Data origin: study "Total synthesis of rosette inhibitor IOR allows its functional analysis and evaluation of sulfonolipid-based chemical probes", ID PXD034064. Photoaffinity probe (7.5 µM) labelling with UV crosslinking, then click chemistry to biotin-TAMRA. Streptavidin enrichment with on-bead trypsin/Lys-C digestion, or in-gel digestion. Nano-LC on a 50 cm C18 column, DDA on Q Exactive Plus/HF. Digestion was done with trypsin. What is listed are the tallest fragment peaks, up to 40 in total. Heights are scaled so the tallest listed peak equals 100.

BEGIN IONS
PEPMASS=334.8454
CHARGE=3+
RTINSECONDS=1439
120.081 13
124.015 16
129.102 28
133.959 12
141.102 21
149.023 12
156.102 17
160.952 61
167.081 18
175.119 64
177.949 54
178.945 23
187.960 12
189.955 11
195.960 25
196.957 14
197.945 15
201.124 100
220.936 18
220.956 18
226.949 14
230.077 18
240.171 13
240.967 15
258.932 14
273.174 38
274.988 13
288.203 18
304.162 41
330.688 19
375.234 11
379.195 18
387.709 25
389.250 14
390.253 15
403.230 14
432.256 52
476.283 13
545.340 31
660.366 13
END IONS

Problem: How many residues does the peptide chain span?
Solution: The peptide has 8 residues.

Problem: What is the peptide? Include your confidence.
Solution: DINDLKER
Estimated confidence: 0.99
Also possible: none close

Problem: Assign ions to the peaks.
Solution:
* 175.119 = y1
* 304.162 = y2
* 432.256 = y3
* 545.340 = y4
* 273.174 = y4++
* 660.366 = y5
* 330.688 = y5++
* 387.709 = y6++
* 379.195 = y6-NH3++
* 201.124 = a2
* 230.077 = int(ND)